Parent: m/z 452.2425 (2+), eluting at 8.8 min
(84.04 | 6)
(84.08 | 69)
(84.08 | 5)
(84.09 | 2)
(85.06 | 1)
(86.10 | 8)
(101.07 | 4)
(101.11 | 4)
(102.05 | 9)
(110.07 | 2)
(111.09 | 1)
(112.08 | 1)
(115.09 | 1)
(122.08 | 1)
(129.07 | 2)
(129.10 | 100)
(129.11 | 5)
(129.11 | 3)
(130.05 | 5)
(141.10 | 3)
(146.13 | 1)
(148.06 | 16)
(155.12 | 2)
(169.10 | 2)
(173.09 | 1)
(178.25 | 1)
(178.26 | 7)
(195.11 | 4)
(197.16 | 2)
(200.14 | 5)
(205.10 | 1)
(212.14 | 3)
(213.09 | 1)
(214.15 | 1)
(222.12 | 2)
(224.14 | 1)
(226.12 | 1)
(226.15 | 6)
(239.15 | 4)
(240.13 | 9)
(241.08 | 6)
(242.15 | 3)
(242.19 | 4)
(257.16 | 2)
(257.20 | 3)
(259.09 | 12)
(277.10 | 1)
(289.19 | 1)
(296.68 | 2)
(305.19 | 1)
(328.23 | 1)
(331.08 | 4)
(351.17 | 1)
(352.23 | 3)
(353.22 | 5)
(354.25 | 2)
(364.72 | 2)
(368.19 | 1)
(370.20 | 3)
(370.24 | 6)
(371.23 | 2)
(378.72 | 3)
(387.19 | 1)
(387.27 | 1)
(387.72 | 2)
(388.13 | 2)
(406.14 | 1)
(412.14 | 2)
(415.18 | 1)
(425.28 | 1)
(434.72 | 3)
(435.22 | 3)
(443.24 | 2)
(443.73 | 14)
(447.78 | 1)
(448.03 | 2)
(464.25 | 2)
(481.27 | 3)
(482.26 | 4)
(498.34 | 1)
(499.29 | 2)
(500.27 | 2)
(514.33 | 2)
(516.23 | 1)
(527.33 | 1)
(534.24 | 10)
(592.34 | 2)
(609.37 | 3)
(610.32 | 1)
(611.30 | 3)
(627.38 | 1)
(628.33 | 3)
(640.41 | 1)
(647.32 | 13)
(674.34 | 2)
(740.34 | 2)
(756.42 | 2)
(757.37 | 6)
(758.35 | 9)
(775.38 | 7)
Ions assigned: y1 (148.06), y2 (277.10), y3 (406.14), y4 (534.24), y5 (647.32), y6 (775.38), b2 (257.16), b3 (370.24), b4 (498.34), b5 (627.38), b6 (756.42), b6²⁺ (378.72), y1-H2O (130.05), y2-H2O (259.09), y3-H2O (388.13), y4-H2O (516.23), y6-H2O (757.37), y6-NH3 (758.35), b2-H2O (239.15), b2-NH3 (240.13), b3-H2O (352.23), b3-NH3 (353.22), b5-H2O (609.37), b5-H2O²⁺ (305.19), b6-NH3²⁺ (370.20), a1 (101.11), parent-H2O²⁺ (443.24), parent-NH3²⁺ (443.73), internal LKE (371.23), internal KEE (387.19), internal QLKE (499.29), Imm-E-H2O (84.04), Imm-K-NH3 (84.08), Imm-L/I (86.10), Imm-Q (101.07), Imm-E (102.05)
Candidate sequences:
  KQLKEEE, probability 0.99
Modified residues: none
Monoisotopic mass: 902.4709 Da
Mass error: -0.5 ppm
Backbone bonds with an ion: 6 of 6
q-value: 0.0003
Protein match: Probable ATP-dependent RNA helicase DDX41 (DDX41, Q9UJV9)
Taxon: Homo sapiens
Precursor neutral mass: 902.470 Da
Residues the ladder does not order: none

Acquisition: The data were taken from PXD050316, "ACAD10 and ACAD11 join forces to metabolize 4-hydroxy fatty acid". Sampled organism(s): Homo sapiens. Sample conditions: material: cell lysate affinity pull-down; extract: anti-HA pull-down. Digested with Glu-C. Tandem mass spectra were obtained on Orbitrap Fusion Lumos by means of HCD fragmentation.